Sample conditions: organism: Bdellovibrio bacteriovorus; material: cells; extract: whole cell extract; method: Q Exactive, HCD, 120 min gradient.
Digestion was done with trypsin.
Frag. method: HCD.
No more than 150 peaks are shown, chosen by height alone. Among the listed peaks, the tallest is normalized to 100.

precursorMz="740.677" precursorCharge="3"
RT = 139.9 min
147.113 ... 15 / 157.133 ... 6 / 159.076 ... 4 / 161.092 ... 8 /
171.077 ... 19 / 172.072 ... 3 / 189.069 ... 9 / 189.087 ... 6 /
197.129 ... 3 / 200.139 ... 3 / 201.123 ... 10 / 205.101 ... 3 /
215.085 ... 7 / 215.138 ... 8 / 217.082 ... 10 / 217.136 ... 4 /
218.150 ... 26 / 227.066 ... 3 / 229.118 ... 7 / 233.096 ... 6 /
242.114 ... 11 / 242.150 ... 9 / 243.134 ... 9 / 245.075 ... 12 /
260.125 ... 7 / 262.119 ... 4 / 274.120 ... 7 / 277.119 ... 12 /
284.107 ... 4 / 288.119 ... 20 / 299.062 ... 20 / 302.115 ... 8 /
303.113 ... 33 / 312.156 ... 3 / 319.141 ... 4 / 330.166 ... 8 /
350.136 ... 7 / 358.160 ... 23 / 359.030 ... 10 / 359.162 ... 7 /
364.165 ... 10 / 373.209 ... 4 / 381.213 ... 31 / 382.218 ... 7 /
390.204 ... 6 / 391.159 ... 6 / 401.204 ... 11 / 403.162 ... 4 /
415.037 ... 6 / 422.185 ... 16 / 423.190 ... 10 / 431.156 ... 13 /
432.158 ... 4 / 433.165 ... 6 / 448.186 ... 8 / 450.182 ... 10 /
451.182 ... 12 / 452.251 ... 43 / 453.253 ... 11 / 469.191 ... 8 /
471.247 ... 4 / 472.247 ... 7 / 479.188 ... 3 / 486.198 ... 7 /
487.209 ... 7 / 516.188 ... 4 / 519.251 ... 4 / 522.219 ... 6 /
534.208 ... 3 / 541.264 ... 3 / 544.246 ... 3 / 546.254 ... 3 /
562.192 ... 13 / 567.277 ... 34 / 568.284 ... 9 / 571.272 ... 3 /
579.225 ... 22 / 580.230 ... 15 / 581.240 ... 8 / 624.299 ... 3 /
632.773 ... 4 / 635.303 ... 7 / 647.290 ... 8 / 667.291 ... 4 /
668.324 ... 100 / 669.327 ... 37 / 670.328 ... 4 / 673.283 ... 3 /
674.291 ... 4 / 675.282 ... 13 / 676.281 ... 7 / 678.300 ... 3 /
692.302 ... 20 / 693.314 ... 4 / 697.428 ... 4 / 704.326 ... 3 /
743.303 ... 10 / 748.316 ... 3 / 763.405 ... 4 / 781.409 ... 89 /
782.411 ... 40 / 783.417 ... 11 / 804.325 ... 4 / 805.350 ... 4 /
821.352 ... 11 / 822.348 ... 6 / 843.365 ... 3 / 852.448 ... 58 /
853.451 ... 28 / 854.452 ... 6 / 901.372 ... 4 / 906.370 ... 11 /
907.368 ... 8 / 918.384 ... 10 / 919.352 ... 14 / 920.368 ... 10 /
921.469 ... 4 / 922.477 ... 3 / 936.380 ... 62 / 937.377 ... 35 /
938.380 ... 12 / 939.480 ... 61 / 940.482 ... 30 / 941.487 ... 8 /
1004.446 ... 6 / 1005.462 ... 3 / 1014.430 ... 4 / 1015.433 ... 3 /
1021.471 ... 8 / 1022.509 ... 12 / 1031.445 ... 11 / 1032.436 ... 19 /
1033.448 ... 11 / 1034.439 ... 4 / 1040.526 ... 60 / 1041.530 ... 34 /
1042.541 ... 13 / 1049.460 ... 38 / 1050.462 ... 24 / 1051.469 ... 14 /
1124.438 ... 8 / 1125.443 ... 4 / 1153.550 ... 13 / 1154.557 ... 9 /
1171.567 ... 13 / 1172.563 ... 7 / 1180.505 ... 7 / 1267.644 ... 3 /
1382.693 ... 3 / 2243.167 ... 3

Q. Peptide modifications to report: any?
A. Negative.

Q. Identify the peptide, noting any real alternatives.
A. MGNFELEDLMTSALTDAYAK (prob. 0.99)

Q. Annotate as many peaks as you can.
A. 147.113 (y_1) | 159.076 (int SA) | 161.092 (int TS-CO) | 171.077 (int TS-H2O) | 172.072 (int GN) | 189.069 (b_2) | 189.087 (int TS) | 197.129 (int LT-H2O) | 200.139 (y_2-H2O) | 201.123 (y_2-NH3) | 205.101 (int MT-CO) | 215.085 (int MT-H2O) | 215.138 (int LT) | 217.082 (int TD) | 218.150 (y_2) | 227.066 (int ED-H2O) | 229.118 (int DL) | 233.096 (int MT) | 242.114 (int TSA-H2O) | 243.134 (int EL) | 245.075 (int ED) | 260.125 (int TSA) | 262.119 (int NF) | 277.119 (int FE) | 288.119 (int TDA) | 303.113 (b_3) | 312.156 (int LTD-H2O) | 319.141 (int GNF) | 330.166 (int LTD) | 350.136 (int DAY) | 358.160 (int LED) | 359.162 (int LED M+1) | 373.209 (int TSAL) | 381.213 (y_3) | 382.218 (y_3 M+1) | 390.204 (int FEL) | 391.159 (int NFE) | 401.204 (int ALTD) | 422.185 (a_4) | 448.186 (int GNFE) | 450.182 (b_4) | 451.182 (int TDAY) | 452.251 (y_4) | 453.253 (y_4 M+1) | 471.247 (int LEDL) | 562.192 (b_5-NH3) | 567.277 (y_5) | 568.284 (y_5 M+1) | 579.225 (b_5) | 580.230 (b_5 M+1) | 668.324 (y_6) | 669.327 (y_6 M+1) | 670.328 (y_6 M+2) | 674.291 (b_6-H2O) | 675.282 (b_6-NH3) | 676.281 (b_6-NH3 M+1) | 692.302 (b_6) | 763.405 (y_7-H2O) | 781.409 (y_7) | 782.411 (y_7 M+1) | 783.417 (y_7 M+2) | 804.325 (b_7-NH3) | 821.352 (b_7) | 852.448 (y_8) | 853.451 (y_8 M+1) | 854.452 (y_8 M+2) | 919.352 (b_8-NH3) | 921.469 (y_9-H2O) | 922.477 (y_9-H2O M+1) | 936.380 (b_8) | 937.377 (b_8 M+1) | 938.380 (b_8 M+2) | 939.480 (y_9) | 940.482 (y_9 M+1) | 941.487 (y_9 M+2) | 1021.471 (a_9) | 1022.509 (y_10-H2O) | 1031.445 (b_9-H2O) | 1032.436 (b_9-NH3) | 1033.448 (b_9-NH3 M+1) | 1040.526 (y_10) | 1041.530 (y_10 M+1) | 1042.541 (y_10 M+2) | 1049.460 (b_9) | 1050.462 (b_9 M+1) | 1051.469 (b_9 M+2) | 1153.550 (y_11-H2O) | 1154.557 (y_11-H2O M+1) | 1171.567 (y_11) | 1172.563 (y_11 M+1) | 1180.505 (b_10)
Probably co-isolated: IQLTQIVNALSMYYTDC[Carbamidomethyl]GK [z=3] - 242.150 (b_2) | 364.165 (y_3) | 697.428 (b_6) | 743.303 (y_6) | 906.370 (y_7) | 1124.438 (y_9)